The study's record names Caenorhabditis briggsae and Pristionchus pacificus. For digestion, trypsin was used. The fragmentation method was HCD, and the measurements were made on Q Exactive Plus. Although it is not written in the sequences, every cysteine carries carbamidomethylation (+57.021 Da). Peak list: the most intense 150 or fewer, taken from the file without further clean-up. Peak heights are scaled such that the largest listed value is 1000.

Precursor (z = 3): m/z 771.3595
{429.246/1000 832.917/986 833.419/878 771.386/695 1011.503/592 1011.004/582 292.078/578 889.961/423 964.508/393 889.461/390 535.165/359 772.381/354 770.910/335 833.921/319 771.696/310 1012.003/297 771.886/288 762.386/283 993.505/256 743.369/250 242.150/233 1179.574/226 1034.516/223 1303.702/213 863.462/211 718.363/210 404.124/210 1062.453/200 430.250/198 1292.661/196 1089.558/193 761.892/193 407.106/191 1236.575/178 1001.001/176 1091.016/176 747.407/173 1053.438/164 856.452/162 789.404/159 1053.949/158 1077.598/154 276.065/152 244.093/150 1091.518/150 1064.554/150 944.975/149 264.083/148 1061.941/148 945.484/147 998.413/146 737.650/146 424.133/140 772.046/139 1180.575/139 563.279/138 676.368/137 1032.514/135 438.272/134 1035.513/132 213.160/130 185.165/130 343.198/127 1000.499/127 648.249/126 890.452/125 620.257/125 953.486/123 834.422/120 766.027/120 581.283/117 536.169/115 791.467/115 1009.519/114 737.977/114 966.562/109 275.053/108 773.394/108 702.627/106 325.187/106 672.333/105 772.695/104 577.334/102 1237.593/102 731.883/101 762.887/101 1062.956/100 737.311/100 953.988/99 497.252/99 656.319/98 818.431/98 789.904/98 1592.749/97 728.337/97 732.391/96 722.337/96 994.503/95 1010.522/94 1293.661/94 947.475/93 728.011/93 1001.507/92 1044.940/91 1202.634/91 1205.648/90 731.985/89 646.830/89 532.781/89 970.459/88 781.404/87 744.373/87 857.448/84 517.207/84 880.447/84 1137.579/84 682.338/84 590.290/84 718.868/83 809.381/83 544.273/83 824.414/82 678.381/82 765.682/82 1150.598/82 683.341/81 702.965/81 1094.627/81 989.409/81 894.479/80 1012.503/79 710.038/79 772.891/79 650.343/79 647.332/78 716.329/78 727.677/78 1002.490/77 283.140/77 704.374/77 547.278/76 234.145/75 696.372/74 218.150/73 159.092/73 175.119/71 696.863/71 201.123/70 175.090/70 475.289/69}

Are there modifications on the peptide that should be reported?
No, none.

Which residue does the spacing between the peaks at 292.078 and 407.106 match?
Observed difference: 115.028. Matching residue: aspartate (D). Residue mass: 115.027.

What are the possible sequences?
  MCDQISDAVLDAHLAQDPNAK - confident, 99%

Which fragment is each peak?
218.15 [y2]; 429.25 [y4]; 544.27 [y5]; 672.33 [y6]; 743.37 [y7]; 856.45 [y8]; 993.51 [y9]; 1064.55 [y10]; 532.78 [y10++]; 1179.57 [y11]; 590.29 [y11++]; 1292.66 [y12]; 646.83 [y12++]; 696.37 [y13++]; 731.88 [y14++]; 789.40 [y15++]; 832.92 [y16++]; 889.46 [y17++]; 953.49 [y18++]; 1011.00 [y19++]; 1091.02 [y20++]; 727.68 [y20+++]; 292.08 [b2]; 407.11 [b3]; 535.17 [b4]; 648.25 [b5]; 201.12 [y2-NH3]; 581.28 [y11-H2O++]; 880.45 [y17-H2O++]; 944.98 [y18-NH3++]; 1002.49 [y19-NH3++]; 264.08 [a2]; 620.26 [a5]; 765.68 [precursor-NH3+++]; 185.17 [int VL-CO]; 213.16 [int VL]; 242.15 [int QI]; 244.09 [int DQ]; 276.07 [int CD]; 283.14 [int PNA]; 404.12 [int CDQ]; 517.21 [int CDQI]; 430.25 [y4 iso1]; 536.17 [b4 iso1]; 647.33 [y12++ iso1]; 728.01 [y20+++ iso1]; 732.39 [y14++ iso1]; 744.37 [y7 iso1]; 789.90 [y15++ iso1]; 833.42 [y16++ iso1]; 833.92 [y16++ iso2]; 834.42 [y16++ iso3]; 857.45 [y8 iso1]; 889.96 [y17++ iso1]; 945.48 [y18-NH3++ iso1]; 953.99 [y18++ iso1]; 994.50 [y9 iso1]; 1011.50 [y19++ iso1]; 1012.00 [y19++ iso2]; 1012.50 [y19++ iso3]; 1091.52 [y20++ iso1]; 1180.58 [y11 iso1]; 1293.66 [y12 iso1]